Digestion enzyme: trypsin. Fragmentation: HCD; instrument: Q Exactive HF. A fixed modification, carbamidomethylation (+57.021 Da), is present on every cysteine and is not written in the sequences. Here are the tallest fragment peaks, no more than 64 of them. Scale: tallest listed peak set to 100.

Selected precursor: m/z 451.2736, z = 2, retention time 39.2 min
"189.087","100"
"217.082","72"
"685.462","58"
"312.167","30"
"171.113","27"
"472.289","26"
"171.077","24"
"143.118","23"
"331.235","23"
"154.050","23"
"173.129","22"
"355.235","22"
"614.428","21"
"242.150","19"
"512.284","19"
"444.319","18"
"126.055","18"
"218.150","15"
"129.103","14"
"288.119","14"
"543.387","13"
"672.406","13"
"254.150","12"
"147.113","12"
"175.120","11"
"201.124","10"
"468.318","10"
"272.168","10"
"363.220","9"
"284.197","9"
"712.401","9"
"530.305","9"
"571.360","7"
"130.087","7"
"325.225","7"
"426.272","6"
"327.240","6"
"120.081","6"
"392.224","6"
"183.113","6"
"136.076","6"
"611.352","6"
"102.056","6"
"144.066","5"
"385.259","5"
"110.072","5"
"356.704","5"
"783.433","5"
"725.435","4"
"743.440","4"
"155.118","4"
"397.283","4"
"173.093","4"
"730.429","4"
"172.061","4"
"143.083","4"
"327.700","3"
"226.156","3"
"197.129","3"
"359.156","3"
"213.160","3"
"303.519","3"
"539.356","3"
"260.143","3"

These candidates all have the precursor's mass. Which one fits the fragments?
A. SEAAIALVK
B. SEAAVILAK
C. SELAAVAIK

Best fit: B

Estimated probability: 0.99
Marked peaks: immonium E 102.056, y1-H2O 129.103, y1-NH3 130.087, AA internal 143.083, AV-CO internal 143.118, y1 147.113, AV internal 171.113, a2 189.087, y2-NH3 201.124, VI internal 213.160, b2 217.082, y2 218.150, AAV internal 242.150, AVI internal 284.197, b3 288.119, y3 331.235, AAVI internal 355.235, b4 359.156, AVIL internal 397.283, y4 444.319, y5 543.387, y6 614.428, y7 685.462